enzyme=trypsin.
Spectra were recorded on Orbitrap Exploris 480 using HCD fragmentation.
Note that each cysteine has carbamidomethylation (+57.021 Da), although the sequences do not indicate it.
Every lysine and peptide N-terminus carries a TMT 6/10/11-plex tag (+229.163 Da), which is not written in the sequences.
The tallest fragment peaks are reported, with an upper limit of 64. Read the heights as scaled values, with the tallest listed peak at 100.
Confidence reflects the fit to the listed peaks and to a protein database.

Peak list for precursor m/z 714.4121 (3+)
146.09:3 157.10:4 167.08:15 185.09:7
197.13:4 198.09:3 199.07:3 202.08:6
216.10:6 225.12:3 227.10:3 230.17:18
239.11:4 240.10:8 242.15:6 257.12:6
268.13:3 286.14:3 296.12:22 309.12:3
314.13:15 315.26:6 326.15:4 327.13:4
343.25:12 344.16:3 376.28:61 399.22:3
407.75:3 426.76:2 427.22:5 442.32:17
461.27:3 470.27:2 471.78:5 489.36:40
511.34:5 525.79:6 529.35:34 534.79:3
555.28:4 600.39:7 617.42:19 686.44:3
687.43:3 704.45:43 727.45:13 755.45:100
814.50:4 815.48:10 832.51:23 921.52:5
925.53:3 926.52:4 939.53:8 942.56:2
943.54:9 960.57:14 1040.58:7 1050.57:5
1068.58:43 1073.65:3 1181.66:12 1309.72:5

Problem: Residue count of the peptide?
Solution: 15 residues long.

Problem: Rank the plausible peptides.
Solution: IVSPEPSEIQQSQIK
Certainty: 99%
Competing matches: none found

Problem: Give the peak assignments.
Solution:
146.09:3[unknown] 157.10:4[int. SP-CO] 167.08:15[int. SP-H2O] 185.09:7[int. SP]
197.13:4[unknown] 198.09:3[int. QS-H2O] 199.07:3[unknown] 202.08:6[unknown]
216.10:6[int. QS] 225.12:3[unknown] 227.10:3[int. PE] 230.17:18[tag ion]
239.11:4[unknown] 240.10:8[unknown] 242.15:6[int. IQ] 257.12:6[int. QQ]
268.13:3[unknown] 286.14:3[unknown] 296.12:22[int. SPE-H2O] 309.12:3[unknown]
314.13:15[int. SPE] 315.26:6[a1] 326.15:4[int. QQS-H2O] 327.13:4[unknown]
343.25:12[b1] 344.16:3[int. QQS] 376.28:61[y1] 399.22:3[unknown]
407.75:3[y5-H2O++] 426.76:2[unknown] 427.22:5[int. PSEI] 442.32:17[b2]
461.27:3[unknown] 470.27:2[unknown] 471.78:5[y6-H2O++] 489.36:40[y2]
511.34:5[b3-H2O] 525.79:6[unknown] 529.35:34[b3] 534.79:3[unknown]
555.28:4[int. PSEIQ] 600.39:7[y3-NH3] 617.42:19[y3] 686.44:3[y4-H2O]
687.43:3[y4-NH3] 704.45:43[y4] 727.45:13[a5] 755.45:100[b5]
814.50:4[y5-H2O] 815.48:10[y5-NH3] 832.51:23[y5] 921.52:5[b7-H2O]
925.53:3[unknown] 926.52:4[unknown] 939.53:8[b7] 942.56:2[y6-H2O]
943.54:9[y6-NH3] 960.57:14[y6] 1040.58:7[a8] 1050.57:5[b8-H2O]
1068.58:43[b8] 1073.65:3[y7] 1181.66:12[b9] 1309.72:5[b10]

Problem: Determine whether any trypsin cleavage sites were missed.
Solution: Count: 0.